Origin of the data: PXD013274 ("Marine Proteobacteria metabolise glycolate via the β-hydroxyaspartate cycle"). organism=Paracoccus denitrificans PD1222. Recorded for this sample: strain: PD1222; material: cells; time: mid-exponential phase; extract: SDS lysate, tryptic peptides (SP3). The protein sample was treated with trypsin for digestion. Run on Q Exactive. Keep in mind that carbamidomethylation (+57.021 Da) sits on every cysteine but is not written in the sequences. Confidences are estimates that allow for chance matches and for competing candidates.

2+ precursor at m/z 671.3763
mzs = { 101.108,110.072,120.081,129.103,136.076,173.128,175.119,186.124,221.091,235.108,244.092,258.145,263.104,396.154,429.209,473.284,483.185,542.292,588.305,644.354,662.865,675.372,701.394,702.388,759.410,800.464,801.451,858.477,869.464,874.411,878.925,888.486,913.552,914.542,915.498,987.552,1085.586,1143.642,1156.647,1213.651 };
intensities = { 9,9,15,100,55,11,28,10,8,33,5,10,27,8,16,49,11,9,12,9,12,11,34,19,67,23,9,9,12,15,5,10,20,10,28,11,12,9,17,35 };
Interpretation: KGAGDLVLDGAGLR [0.99]
Molecular formula: C57H100N18O19 | Theoretical neutral mass: 1340.7412 Da | Precursor mass error: -2.4 ppm | Bonds covered: 9 of 13 | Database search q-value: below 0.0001 | Protein match: Aminopeptidase N (Pden_4053, A1B9C5) | Residues: 42-55
Peak labels: a1 (101.108), y1 (175.119), b2 (186.124), internal-AGD (244.092), b5 (429.209), y5 (473.284), b6 (542.292), y6 (588.305), precursor-NH3++ (662.865), y7 (701.394), y8 (800.464), b9 (869.464), y9 (913.552), y11 (1085.586), y12 (1156.647), y13 (1213.651)